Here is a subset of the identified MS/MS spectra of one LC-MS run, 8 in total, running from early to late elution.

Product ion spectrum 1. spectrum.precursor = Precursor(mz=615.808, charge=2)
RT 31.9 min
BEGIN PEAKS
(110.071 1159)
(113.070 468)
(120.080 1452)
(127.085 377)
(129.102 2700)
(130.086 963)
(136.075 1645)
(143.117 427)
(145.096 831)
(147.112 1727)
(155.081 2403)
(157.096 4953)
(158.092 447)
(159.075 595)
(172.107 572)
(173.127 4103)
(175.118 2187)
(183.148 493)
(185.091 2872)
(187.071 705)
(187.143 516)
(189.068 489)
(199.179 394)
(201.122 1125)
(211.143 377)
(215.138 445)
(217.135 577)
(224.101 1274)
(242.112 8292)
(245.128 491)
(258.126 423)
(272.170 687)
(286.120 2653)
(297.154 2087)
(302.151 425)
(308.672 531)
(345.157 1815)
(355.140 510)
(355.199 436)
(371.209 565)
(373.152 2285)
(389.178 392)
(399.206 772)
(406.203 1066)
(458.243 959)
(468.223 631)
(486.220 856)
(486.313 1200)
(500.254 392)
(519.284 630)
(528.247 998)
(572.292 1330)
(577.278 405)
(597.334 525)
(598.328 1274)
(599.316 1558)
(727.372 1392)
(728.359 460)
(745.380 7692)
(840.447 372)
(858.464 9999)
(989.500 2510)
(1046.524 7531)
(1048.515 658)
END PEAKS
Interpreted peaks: y1 (175.118), y4 (406.203), y5 (519.284), y6 2+ (308.672), y7 (745.380), y8 (858.464), y9 (989.500), y10 (1046.524), y11 2+ (572.292), b2 (185.091), b3 (242.112), b4 (373.152), y1-NH3 (158.092), y4-NH3 (389.178), y6-H2O (598.328), y6-NH3 (599.316), y7-H2O (727.372), y7-NH3 (728.359), y8-H2O (840.447), b3-H2O (224.101), b4-H2O (355.140), b5-H2O (468.223), a2 (157.096), a4 (345.157), internal PG-CO (127.085), internal PG (155.081), internal PL-CO (183.148), internal GM (189.068), internal PL (211.143), internal PGM (286.120), internal GML (302.151), internal PGML (399.206), internal PGMLE (528.247)
What it could be:
1) SPGMLEPLGSSR (0.99)
PTMs: none
Organism: Homo sapiens
Measured neutral mass: 1229.601 Da

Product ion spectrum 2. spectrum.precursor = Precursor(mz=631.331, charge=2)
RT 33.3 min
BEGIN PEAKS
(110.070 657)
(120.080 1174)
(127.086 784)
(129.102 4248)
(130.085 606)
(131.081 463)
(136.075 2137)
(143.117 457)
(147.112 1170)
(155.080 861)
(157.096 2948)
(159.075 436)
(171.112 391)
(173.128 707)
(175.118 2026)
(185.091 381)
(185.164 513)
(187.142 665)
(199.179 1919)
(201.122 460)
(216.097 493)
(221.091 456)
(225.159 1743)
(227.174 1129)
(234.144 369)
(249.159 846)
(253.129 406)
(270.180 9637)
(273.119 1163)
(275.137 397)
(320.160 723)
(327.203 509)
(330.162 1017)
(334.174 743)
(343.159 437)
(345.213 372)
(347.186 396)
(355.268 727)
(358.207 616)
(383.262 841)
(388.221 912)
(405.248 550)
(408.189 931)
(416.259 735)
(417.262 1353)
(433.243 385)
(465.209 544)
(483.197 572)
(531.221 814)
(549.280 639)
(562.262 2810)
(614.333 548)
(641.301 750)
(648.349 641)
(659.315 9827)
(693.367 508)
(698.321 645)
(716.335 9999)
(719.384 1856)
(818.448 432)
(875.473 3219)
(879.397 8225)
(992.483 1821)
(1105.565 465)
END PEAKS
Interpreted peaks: y1 (147.112), y2 (234.144), y3 (408.189), y4 (465.209), y5 (562.262), y6 (659.315), y6 2+ (330.162), y7 (716.335), y8 (879.397), y9 (992.483), y10 (1105.565), b2 (157.096), b3 (270.180), b4 (383.262), y1-NH3 (130.085), y6-H2O (641.301), y7-H2O (698.321), a2 (129.102), a4 (355.268), internal GP-CO (127.086), internal GP (155.080), internal LL-CO (199.179), internal YG (221.091), internal LL (227.174), internal LYG (334.174), Y immonium (136.075)
What it could be:
1) GVLLYGPPGC[+71.0371]SK (0.90)
Organism: Homo sapiens
Measured neutral mass: 1260.647 Da

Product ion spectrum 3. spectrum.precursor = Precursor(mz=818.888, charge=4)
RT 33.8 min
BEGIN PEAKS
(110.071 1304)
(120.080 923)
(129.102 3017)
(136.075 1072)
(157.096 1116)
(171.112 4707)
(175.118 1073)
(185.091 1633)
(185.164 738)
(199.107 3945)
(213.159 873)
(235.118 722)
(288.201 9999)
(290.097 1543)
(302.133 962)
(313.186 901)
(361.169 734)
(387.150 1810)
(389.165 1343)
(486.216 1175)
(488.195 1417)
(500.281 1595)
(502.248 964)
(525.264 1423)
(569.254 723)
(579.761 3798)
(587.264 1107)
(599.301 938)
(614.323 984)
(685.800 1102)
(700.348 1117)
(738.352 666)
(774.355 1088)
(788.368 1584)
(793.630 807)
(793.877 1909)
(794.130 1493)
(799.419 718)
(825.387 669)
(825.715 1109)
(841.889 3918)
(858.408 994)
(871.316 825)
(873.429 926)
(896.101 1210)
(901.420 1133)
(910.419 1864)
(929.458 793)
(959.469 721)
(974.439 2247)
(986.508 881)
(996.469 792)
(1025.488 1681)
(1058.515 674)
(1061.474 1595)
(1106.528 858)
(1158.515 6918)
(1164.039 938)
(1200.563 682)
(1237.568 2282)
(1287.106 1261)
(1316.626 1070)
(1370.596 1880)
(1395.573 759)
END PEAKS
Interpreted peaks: y1 (175.118), y2 (288.201), y4 (500.281), y5 (614.323), y6 (788.368), y8 (974.439), y10 (1158.515), y10 2+ (579.761), y12 (1370.596), y12 2+ (685.800), y15 2+ (841.889), y16 2+ (910.419), y20 2+ (1164.039), y21 2+ (1237.568), y21 3+ (825.387), y22 2+ (1287.106), y22 3+ (858.408), y23 3+ (896.101), y26 3+ (996.469), y27 3+ (1025.488), y28 4+ (793.630), b2 (199.107), b5 (488.195), b6 (587.264), b7 (700.348), b8 (799.419), y16-H2O 2+ (901.420), b6-H2O (569.254), a2 (171.112), internal PS-CO (157.096), internal PS (185.091), internal VL-CO (185.164), internal VL (213.159), internal HP (235.118), internal SSD (290.097), internal SDV (302.133), internal PSK (313.186), internal PSSD (387.150), internal SSDV (389.165), internal PSSDV (486.216), internal PSKPD (525.264), internal PSSDVL (599.301), H immonium (110.071), F immonium (120.080), Y immonium (136.075), y28 4+ isotope (793.877), y28 4+ 2nd isotope (794.130), y21 3+ isotope (825.715)
What it could be:
1) TPSSDVLVFDYTKHPSKPDPSGEC[+71.0371]NPDLR (0.90)
Organism: Homo sapiens
Measured neutral mass: 3271.523 Da

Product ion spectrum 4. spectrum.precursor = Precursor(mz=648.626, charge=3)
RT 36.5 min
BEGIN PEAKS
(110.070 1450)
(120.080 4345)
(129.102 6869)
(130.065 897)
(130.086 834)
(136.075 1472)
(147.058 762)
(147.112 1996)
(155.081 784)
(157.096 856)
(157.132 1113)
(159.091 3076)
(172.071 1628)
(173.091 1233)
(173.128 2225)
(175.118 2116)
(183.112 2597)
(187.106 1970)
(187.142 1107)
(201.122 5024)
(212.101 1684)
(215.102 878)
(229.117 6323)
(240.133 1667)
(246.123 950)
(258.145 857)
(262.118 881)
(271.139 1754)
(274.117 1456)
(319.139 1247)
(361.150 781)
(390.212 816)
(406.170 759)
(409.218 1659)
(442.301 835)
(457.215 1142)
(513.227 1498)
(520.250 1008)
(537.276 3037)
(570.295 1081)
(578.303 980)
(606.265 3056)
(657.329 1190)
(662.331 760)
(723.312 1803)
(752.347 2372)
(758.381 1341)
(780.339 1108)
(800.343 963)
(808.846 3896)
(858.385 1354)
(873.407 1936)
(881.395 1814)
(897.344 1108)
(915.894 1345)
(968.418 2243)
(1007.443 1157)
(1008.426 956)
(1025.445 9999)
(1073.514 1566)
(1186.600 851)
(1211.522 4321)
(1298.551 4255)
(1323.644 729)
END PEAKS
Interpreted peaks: y1 (147.112), y4 (578.303), y5 (752.347), y6 (881.395), y7 (968.418), y8 (1025.445), y8 2+ (513.227), y9 (1211.522), y9 2+ (606.265), y10 (1298.551), y11 2+ (723.312), y12 2+ (780.339), y13 2+ (808.846), y14 2+ (858.385), y15 2+ (915.894), b2 (229.117), y1-H2O (129.102), y1-NH3 (130.086), y8-H2O (1007.443), y8-NH3 (1008.426), y13-NH3 2+ (800.343), a2 (201.122), internal VG (157.096), internal GN (172.071), internal DV-CO (187.106), internal DV (215.102), internal SW-CO (246.123), internal NF (262.118), internal VGN (271.139), internal SW (274.117), internal GNF (319.139), internal GNFS (406.170), F immonium (120.080), W immonium (159.091)
What it could be:
1) LDVGNFSWGSEC[+71.0371]C[+71.0371]TRK (0.90)
Organism: Homo sapiens
Measured neutral mass: 1942.856 Da

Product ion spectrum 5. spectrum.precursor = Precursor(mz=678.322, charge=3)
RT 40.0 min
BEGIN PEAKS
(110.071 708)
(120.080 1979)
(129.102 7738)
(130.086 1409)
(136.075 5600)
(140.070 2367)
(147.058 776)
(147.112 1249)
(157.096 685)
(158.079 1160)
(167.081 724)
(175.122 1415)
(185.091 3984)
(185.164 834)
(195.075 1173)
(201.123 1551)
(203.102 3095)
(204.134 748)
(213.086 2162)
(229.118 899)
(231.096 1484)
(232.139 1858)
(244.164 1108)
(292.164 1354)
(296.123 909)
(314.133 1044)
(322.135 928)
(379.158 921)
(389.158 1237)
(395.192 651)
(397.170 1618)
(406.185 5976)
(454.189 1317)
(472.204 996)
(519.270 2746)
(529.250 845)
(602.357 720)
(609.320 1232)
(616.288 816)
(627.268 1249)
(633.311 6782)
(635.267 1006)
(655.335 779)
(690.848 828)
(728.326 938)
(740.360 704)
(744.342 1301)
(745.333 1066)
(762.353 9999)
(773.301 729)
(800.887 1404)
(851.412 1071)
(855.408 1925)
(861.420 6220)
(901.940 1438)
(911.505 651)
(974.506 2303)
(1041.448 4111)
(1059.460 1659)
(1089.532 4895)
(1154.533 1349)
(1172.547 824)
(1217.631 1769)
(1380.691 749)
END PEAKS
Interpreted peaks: y1 (175.122), y2 (232.139), y3 (406.185), y4 (519.270), y5 (633.311), y6 (762.353), y7 (861.420), y8 (974.506), y9 (1089.532), y10 (1217.631), y10 2+ (609.320), y11 (1380.691), y11 2+ (690.848), y13 2+ (800.887), y14 2+ (851.412), y15 2+ (901.940), b2 (231.096), b9 (1059.460), b10 (1172.547), y3-NH3 (389.158), y5-NH3 (616.288), y6-H2O (744.342), y6-NH3 (745.333), b2-H2O (213.086), b3-H2O (314.133), b5-H2O (472.204), b6-H2O (635.267), b9-H2O (1041.448), b10-H2O (1154.533), a2 (203.102), internal DI-CO (201.123), internal DI (229.118), internal YK (292.164), Y immonium (136.075)
What it could be:
1) ETTTGYYKDIVENIC[+71.0371]GR (0.90)
Organism: Homo sapiens
Measured neutral mass: 2031.944 Da

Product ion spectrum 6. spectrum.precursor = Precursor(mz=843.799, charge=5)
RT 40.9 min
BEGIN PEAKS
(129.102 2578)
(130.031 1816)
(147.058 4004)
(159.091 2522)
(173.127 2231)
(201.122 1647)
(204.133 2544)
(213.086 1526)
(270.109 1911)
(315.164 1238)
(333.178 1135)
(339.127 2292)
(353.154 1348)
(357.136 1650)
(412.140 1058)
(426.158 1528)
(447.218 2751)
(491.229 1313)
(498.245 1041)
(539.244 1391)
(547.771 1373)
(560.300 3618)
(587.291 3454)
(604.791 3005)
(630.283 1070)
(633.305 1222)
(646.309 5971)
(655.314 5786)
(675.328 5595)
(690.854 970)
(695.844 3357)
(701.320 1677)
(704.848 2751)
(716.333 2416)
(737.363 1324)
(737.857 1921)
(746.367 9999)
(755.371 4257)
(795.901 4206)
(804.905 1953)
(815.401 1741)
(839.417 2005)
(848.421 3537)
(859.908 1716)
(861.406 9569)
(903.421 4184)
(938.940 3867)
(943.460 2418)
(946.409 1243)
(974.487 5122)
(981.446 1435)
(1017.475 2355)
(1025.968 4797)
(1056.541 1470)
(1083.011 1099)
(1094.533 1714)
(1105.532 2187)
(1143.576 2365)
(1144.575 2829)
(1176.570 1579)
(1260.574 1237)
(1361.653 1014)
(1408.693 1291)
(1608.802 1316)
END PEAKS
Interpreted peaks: y2 (204.133), y3 (333.178), y4 (447.218), y5 (560.300), y6 (675.328), y7 (861.406), y8 (974.487), y9 (1105.532), y10 (1176.570), y12 (1361.653), y16 2+ (859.908), y17 2+ (903.421), y18 2+ (938.940), y19 2+ (1025.968), y24 2+ (1260.574), b3 (353.154), b9 (981.446), b9 2+ (491.229), b10 (1094.533), b10 2+ (547.771), b11 2+ (604.791), b12 2+ (655.314), b13 (1408.693), b13 2+ (704.848), b14 2+ (755.371), b15 (1608.802), b15 2+ (804.905), b16 2+ (848.421), y1-H2O (129.102), y3-H2O (315.164), b12-H2O 2+ (646.309), b13-H2O 2+ (695.844), b14-H2O 2+ (746.367), b15-H2O 2+ (795.901), b16-H2O 2+ (839.417), b20-H2O 2+ (1017.475), internal TV-CO (173.127), internal TV (201.122), internal PD (213.086), internal PDG (270.109), W immonium (159.091)
What it could be:
1) TNHIGHTGYLNTVTVSPDGSLC[+71.0371]ASGGKDGQAMLWDLNEGK (0.90)
Organism: Homo sapiens
Measured neutral mass: 4213.959 Da
Likely also present: EGEGGLSLQVEPEWR, charge 2, m/z 843.41; its peaks: y4 (587.291), y5 (716.333), y6 (815.401), y7 (943.460), y8 (1056.541), y9 (1143.576)

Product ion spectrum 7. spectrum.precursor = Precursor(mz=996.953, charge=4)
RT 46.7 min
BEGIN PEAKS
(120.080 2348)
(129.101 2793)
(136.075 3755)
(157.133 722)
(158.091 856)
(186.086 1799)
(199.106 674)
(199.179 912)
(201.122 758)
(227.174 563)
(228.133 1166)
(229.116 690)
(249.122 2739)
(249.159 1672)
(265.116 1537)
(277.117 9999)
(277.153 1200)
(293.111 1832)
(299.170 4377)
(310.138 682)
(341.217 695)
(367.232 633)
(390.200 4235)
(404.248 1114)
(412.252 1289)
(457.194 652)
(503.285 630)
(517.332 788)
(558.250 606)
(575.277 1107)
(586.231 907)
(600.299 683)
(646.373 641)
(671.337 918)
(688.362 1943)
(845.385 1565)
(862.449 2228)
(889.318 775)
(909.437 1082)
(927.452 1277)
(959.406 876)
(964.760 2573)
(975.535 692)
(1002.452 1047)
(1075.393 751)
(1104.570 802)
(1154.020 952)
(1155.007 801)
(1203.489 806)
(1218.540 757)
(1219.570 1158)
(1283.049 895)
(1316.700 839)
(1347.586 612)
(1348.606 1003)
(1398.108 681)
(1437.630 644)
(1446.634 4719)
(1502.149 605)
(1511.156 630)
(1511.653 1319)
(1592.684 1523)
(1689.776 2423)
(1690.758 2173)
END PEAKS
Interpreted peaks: y3 (404.248), y4 (517.332), y5 (646.373), y7 (862.449), y8 (975.535), y9 (1104.570), y14 (1689.776), y14 2+ (845.385), y15 2+ (909.437), y18 2+ (1154.020), y19 2+ (1218.540), y20 2+ (1283.049), y21 2+ (1347.586), y22 2+ (1398.108), y23 2+ (1446.634), y23 3+ (964.760), y24 2+ (1511.156), y25 2+ (1592.684), b2 (277.117), b3 (390.200), b4 (503.285), b6 (688.362), y1-H2O (129.101), y23-H2O 2+ (1437.630), y24-H2O 2+ (1502.149), b5-NH3 (600.299), b6-NH3 (671.337), a2 (249.122), internal NA-CO (158.091), internal NA (186.086), internal PT (199.106), internal II-CO (199.179), internal IS (201.122), internal II (227.174), internal IN (228.133), internal IY-CO (249.159), internal YE-CO (265.116), internal IY (277.153), internal YE (293.111), internal INA (299.170), internal IIN (341.217), internal IINA (412.252), internal EPTE (457.194), internal PTEEE (586.231), F immonium (120.080), Y immonium (136.075), y24 2+ isotope (1511.653)
What it could be:
1) FEIINAIYEPTEEEC[+71.0371]EWKPDEEDEISEELKEK (0.90)
Organism: Homo sapiens
Measured neutral mass: 3983.783 Da

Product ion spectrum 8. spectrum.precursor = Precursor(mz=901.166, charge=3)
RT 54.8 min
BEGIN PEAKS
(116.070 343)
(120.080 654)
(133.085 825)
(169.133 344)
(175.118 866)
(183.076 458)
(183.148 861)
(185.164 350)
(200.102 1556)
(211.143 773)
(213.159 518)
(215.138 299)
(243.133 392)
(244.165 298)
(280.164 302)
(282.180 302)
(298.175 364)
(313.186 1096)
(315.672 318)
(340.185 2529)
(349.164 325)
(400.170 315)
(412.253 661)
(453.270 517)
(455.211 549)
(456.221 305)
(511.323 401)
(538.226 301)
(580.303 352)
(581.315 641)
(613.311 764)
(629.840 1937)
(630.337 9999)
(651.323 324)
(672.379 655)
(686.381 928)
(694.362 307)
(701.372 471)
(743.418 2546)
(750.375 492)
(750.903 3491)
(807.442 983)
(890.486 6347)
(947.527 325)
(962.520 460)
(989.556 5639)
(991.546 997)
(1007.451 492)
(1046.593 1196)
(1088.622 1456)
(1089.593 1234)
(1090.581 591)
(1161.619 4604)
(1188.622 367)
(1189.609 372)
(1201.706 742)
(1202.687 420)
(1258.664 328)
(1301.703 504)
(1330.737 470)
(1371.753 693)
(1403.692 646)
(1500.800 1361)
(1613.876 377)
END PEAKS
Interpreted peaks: y1 (175.118), y2 (349.164), y5 (630.337), y5 2+ (315.672), y6 (743.418), y7 (890.486), y8 (989.556), y9 (1088.622), y10 (1201.706), y11 (1330.737), b2 (200.102), b3 (313.186), b4 (412.253), b5 (511.323), b9 (947.527), b10 (1046.593), b11 (1161.619), b11 2+ (581.315), b12 (1258.664), b12 2+ (629.840), b13 (1371.753), b13 2+ (686.381), b14 (1500.800), b14 2+ (750.903), b15 (1613.876), b15 2+ (807.442), y5-NH3 (613.311), b2-NH3 (183.076), internal PI-CO (183.148), internal LV-CO (185.164), internal PI (211.143), internal LV (213.159), internal IE-CO (215.138), internal IE (243.133), internal LPA (282.180), internal PIE (340.185), internal PIEL (453.270), internal DPIE (455.211), internal PALC[+71.0371] (456.221), F immonium (120.080)
What it could be:
1) AQLVVIAHDVDPIELVVFLPALC[+71.0371]R (0.90)
Organism: Homo sapiens
Measured neutral mass: 2700.476 Da

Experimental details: The biological material was derived from Homo sapiens. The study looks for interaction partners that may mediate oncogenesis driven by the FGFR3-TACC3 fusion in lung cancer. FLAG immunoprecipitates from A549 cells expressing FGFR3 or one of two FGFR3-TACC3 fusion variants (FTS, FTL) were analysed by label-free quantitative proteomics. Recorded for this sample: strain: A549; material: cell lysate immunoprecipitate; extract: anti-FLAG immunoprecipitation. The proteins underwent trypsin digestion. The instrument was Orbitrap Exploris 480, and the fragmentation method was HCD.